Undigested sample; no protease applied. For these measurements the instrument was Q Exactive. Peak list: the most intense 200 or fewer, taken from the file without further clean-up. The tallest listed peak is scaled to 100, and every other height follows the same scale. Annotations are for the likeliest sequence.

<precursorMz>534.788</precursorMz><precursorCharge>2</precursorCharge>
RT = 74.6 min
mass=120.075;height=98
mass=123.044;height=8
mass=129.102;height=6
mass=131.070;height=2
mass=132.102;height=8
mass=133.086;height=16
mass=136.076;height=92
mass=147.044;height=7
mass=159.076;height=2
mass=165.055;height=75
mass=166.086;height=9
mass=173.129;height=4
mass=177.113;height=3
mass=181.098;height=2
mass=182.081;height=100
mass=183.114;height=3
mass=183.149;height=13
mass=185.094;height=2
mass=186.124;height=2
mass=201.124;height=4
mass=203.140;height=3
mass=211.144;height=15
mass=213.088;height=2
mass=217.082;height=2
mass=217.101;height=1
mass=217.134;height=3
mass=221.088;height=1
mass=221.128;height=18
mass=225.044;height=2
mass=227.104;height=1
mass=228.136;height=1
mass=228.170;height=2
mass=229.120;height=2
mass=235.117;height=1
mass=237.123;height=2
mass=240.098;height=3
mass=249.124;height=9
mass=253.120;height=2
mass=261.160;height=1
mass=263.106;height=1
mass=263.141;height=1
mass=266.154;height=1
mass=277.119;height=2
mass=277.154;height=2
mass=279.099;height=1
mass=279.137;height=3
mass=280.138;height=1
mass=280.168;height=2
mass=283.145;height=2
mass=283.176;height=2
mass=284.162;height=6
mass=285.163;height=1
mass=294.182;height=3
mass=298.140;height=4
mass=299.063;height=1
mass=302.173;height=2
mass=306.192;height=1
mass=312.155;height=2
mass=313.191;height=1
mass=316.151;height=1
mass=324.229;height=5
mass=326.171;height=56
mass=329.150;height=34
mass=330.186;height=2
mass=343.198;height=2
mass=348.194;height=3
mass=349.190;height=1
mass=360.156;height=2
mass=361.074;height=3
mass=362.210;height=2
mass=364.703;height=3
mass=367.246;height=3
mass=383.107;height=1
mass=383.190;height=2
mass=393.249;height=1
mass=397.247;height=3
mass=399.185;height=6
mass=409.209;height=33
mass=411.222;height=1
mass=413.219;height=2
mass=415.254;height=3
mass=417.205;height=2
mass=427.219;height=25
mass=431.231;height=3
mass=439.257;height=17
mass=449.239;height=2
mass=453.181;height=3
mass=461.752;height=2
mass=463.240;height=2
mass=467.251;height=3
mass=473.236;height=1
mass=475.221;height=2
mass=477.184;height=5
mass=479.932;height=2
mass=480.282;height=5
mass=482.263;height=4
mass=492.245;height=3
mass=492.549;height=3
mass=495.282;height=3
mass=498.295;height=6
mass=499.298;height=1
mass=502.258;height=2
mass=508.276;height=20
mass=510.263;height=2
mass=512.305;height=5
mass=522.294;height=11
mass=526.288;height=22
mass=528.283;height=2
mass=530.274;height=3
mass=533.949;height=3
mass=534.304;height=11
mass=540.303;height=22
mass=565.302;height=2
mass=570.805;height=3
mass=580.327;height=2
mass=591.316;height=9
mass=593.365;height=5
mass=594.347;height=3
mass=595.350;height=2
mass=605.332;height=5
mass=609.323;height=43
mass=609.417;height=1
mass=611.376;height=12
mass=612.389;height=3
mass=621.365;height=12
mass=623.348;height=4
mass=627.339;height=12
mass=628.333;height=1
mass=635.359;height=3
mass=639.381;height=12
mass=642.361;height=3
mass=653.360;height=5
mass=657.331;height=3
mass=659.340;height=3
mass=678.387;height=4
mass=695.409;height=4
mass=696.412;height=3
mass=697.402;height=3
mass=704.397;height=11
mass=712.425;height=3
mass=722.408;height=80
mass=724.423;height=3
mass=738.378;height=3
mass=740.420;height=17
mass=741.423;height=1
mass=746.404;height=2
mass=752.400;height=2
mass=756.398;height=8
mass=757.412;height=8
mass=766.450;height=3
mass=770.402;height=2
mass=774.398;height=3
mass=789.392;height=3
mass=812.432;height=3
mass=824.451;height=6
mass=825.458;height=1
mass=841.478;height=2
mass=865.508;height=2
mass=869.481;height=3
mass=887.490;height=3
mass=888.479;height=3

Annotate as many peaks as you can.
y1+	182.081
immonium Y	136.076
b7-H2O+	722.408
internal PLD	326.171
y2+	329.150
internal PLDT	427.219
b5+	540.303
internal PLDTV	526.288
b4+	439.257
b7+	740.420
b2+	211.144
a2+	183.149
b6-H2O+	621.365
internal PLDTVT	627.339
b5-H2O+	522.294
internal TVT-H2O	284.162
b3+	324.229
a5+	512.305
internal DTV-H2O	298.140
a7+	712.425
b8-H2O+	869.481
b8+	887.490
internal VTF	348.194
internal TVT	302.173
internal TVTF	449.239
internal DTV	316.151
b7+ isotope	741.423
internal TVT-H2O isotope	285.163

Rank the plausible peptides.
LPLDTVTFY (99%)

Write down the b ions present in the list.
b2, b3, b4, b5, b7 and b8.

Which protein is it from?
Endoplasmic reticulum resident protein 29 (ERP29, P30040), residues 39 to 47.